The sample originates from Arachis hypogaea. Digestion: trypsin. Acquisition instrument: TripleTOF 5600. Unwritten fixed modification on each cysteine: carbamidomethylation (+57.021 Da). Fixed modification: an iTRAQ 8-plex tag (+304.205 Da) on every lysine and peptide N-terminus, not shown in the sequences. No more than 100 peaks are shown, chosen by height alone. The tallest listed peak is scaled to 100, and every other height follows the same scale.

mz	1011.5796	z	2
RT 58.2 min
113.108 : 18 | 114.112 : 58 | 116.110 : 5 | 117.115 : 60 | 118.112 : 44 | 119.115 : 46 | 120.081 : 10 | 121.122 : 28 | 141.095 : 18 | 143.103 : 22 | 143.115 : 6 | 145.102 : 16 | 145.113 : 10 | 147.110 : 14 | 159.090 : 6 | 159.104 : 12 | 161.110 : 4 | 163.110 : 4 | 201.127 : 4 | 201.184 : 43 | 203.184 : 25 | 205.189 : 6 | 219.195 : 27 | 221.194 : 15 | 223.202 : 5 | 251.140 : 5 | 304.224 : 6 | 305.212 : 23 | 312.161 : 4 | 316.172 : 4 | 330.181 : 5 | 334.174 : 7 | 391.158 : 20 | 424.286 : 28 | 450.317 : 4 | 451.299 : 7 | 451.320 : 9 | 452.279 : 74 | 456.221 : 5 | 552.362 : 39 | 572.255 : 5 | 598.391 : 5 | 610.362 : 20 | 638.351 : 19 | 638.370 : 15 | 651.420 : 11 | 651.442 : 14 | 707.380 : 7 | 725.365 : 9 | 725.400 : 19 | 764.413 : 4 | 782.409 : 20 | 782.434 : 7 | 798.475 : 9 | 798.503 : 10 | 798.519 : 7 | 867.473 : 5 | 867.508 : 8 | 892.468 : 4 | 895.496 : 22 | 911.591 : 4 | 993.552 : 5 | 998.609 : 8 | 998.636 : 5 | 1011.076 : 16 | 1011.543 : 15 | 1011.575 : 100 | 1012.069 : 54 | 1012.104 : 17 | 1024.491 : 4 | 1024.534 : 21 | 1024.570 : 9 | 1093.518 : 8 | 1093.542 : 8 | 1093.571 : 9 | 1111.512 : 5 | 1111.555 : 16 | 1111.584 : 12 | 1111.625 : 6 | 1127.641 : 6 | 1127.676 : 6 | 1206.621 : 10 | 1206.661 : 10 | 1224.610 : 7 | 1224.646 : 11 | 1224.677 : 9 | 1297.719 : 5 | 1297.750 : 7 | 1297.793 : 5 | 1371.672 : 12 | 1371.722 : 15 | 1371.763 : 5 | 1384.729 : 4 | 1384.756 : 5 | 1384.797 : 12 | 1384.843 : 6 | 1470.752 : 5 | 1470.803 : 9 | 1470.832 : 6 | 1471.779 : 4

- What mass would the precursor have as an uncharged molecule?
  First m/z − 1.00728, then × 2: 2021.145 Da.

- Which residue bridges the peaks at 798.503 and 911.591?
  The observed gap, 113.088, agrees with the residue mass of leucine or isoleucine (L/I), 113.084.

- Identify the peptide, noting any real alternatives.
  FWSGIESLFVTK
Estimated probability: 0.99

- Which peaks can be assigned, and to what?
  113.108 -> reporter ion | 114.112 -> reporter ion | 116.110 -> reporter ion | 117.115 -> reporter ion | 118.112 -> reporter ion | 119.115 -> reporter ion | 121.122 -> reporter ion | 159.090 -> imm(W) | 305.212 -> whole tag | 424.286 -> a1 | 451.320 -> y1 | 452.279 -> b1 | 552.362 -> y2 | 610.362 -> a2 | 638.370 -> b2 | 651.442 -> y3 | 707.380 -> b3-H2O | 725.400 -> b3 | 764.413 -> b4-H2O | 782.409 -> b4 | 798.503 -> y4 | 895.496 -> b5 | 911.591 -> y5 | 998.609 -> y6 | 1011.575 -> parent²⁺ | 1012.069 -> parent²⁺ isotope | 1024.534 -> b6 | 1093.571 -> b7-H2O | 1111.584 -> b7 | 1127.676 -> y7 | 1206.661 -> b8-H2O | 1224.646 -> b8 | 1297.750 -> y9 | 1371.722 -> b9 | 1384.797 -> y10 | 1470.803 -> b10

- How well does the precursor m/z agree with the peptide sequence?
  Referenced to the computed m/z of 1011.5796, the error is 0.0 ppm.

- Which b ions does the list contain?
  b1, b2, b3, b4, b5, b6, b7, b8, b9 and b10.